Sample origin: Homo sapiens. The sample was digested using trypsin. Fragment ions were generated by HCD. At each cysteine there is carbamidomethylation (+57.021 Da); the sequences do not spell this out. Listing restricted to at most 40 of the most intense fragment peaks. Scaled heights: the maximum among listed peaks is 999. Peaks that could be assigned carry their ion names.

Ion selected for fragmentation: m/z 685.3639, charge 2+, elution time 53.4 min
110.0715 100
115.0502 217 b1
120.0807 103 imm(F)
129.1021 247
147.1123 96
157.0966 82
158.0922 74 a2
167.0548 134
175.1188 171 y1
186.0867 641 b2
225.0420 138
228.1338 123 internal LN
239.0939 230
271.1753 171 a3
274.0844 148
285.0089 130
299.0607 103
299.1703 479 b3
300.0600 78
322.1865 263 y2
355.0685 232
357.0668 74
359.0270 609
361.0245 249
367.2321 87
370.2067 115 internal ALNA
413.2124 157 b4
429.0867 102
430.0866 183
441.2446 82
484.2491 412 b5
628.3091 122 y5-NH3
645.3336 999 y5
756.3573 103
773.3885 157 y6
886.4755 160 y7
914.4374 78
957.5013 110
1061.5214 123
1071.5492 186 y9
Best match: [Carbamyl]-AALNALQPPEFR (prob. 0.99)
Modified residues: carbamylation on the N-terminus | Formula: C61H96N18O18 | Calculated monoisotopic mass: 1368.7150 Da | Error: -1.3 ppm | Share of listed intensity explained: 56%